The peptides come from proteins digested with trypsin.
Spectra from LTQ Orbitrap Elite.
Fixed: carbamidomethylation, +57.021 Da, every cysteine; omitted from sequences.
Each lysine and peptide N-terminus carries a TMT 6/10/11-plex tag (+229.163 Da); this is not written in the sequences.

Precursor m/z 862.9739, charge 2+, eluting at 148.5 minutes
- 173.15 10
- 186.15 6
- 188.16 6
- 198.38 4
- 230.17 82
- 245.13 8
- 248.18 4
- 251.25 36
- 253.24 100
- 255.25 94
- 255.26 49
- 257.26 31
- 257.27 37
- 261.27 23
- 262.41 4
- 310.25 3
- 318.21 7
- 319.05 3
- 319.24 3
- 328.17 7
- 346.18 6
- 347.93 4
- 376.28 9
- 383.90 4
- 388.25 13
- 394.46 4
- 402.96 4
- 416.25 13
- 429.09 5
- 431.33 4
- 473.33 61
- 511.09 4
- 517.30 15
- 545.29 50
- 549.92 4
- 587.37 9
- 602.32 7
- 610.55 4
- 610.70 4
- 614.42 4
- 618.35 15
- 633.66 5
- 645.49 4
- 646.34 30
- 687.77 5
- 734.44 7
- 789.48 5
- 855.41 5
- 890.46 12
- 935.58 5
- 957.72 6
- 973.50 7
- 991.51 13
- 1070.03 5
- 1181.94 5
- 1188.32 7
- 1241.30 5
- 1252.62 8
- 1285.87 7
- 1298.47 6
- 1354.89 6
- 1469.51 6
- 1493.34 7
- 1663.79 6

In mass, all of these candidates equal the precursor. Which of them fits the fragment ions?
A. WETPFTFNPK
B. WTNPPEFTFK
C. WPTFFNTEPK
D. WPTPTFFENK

WETPFTFNPK (A).

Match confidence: 99%
Annotation:
| m/z | ion |
|---|---|
| 230.17 | whole tag |
| 473.33 | y2 |
| 545.29 | b2 |
| 646.34 | b3 |
| 618.35 | a3 |
| 517.30 | a2 |
| 991.51 | b6 |
| 388.25 | a1 |
| 416.25 | b1 |
| 890.46 | b5 |
| 587.37 | y3 |
| 376.28 | y1 |
| 1252.62 | b8 |
| 973.50 | b6-18 |
| 328.17 | int. TPF-18 |
| 734.44 | y4 |
| 346.18 | int. TPF |